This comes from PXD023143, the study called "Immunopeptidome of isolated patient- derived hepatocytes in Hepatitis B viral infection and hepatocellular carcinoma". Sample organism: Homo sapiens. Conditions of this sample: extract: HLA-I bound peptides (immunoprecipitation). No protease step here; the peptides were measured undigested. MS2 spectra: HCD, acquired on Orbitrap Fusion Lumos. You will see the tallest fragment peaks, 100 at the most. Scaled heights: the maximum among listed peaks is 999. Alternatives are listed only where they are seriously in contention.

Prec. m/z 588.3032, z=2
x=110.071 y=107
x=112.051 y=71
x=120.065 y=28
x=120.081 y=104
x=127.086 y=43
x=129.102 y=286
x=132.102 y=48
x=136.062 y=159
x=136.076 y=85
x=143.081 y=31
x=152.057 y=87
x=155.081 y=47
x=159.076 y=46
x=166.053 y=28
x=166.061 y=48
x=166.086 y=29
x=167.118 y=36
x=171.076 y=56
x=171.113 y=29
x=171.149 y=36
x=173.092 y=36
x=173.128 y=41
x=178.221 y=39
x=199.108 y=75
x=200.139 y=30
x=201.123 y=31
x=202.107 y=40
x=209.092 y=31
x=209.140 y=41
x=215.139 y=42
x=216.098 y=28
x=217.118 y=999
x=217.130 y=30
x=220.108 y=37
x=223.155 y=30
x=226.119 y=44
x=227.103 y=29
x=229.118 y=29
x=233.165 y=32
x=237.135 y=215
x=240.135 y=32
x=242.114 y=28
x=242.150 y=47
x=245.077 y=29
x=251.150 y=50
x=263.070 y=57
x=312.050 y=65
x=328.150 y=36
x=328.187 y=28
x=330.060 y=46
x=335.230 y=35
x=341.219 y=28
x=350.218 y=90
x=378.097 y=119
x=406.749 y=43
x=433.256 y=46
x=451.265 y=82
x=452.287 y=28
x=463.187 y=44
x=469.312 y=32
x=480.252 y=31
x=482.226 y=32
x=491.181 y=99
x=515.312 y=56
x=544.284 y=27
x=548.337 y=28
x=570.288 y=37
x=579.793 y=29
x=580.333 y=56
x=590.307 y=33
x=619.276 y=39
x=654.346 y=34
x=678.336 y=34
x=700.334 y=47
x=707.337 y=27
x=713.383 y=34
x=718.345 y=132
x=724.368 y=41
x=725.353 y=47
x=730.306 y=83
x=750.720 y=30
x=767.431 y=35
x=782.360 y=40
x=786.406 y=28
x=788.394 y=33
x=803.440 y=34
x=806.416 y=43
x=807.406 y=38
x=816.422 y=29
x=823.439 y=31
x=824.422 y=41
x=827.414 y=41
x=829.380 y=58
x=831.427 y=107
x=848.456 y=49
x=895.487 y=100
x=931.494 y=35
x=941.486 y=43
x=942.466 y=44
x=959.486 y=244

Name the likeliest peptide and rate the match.
M(ox)DDLKVLQPT
P(correct): 0.99

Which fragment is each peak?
{"y1+": 120.065, "y2+": 217.118, "b2+": 263.070, "b3+": 378.097, "b4+": 491.181, "b5+": 619.276, "b6+": 718.345, "b7+": 831.427, "b8+": 959.486, "b8++": 480.252, "y2-H2O+": 199.108, "y3-NH3+": 328.150, "b6-CH4SO+": 654.346, "b6-H2O+": 700.334, "b7-CH4SO+": 767.431, "b8-CH4SO+": 895.487, "b8-NH3+": 942.466, "a4+": 463.187, "a8+": 931.494, "precursor-NH3++": 579.793, "VLQ internal": 341.219, "KVLQ internal": 469.312}

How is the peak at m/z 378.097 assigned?
m/z 378.097 corresponds to b3+, i.e. the first 3 residues (MDD), charge 1+.